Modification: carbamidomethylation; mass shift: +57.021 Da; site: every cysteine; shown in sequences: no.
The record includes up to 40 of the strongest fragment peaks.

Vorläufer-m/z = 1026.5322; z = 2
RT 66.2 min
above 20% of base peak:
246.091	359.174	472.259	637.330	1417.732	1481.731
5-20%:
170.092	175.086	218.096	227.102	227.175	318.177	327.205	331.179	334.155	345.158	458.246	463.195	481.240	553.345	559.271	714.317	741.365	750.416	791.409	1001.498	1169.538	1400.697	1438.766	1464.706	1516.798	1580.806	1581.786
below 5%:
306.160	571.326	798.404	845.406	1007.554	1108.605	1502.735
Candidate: NMIIVPEM(+15.99)TGSIIGVYNGK
Confidence: firm
Molecular formula: C90H150N22O28S2
Monoisotopic mass: 2051.0431 Da
Precursor mass error: +3.3 ppm
Protein: 40S ribosomal protein S15 (RpS15, Q7JZW2)
Precursor neutral mass: 2051.050 Da
Stretches of unproven order: N1-M2, P6-M8, G10-I12, G14-V15, N17-K19
Peaks accounted for:
218.096,a2
227.102,int PE
227.175,int II
246.091,b2
318.177,y3
331.179,a3
359.174,b3
472.259,b4
481.240,y4
571.326,b5
637.330,y6
741.365,y14++
750.416,y7
1007.554,y10
1108.605,y11
1417.732,y14-CH4SO
1464.706,y14-NH3
1481.731,y14
1516.798,y15-CH4SO
1580.806,y15

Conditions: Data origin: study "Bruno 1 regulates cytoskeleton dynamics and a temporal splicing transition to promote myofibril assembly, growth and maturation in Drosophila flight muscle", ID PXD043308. The sample derives from Drosophila melanogaster. Recorded for this sample: material: flight muscle. Proteins were digested with trypsin. The instrument was Q Exactive HF, and the fragmentation method was HCD.